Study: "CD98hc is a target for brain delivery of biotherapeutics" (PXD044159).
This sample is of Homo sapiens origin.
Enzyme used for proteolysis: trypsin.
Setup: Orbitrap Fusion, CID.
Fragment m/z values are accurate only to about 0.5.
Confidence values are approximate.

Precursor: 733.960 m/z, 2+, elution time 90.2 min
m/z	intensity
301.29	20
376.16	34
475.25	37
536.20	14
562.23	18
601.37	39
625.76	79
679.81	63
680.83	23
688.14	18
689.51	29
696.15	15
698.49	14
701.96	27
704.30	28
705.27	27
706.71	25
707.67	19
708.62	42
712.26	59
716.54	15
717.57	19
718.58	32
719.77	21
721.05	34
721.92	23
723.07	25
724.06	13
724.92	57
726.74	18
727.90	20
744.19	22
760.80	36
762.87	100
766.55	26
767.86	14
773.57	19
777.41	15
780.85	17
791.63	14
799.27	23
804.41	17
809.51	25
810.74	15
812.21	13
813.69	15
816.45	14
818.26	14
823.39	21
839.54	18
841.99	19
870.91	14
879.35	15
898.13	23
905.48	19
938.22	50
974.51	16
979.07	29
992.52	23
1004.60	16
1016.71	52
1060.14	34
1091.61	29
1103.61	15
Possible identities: {"LHIVVSETLVK[TMT6plex]": "99%"}
Elemental formula: C65[13C]4H120N15[15N]O18; Share of listed intensity explained: 18%; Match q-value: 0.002; Protein: Collagen alpha-1(XIV) chain (COL14A1, Q05707); Order not fixed by the main ion series: L1-I3, S6-E7
Peak assignments: y1 376.16 | y2 475.25 | y4 689.51 | y6 905.48 | y7 1004.60 | y8 1103.61 | b5 562.23 | b8 879.35 | b9 992.52 | b10 1091.61 | b9-H2O 974.51 | prec-H2O²⁺ 724.92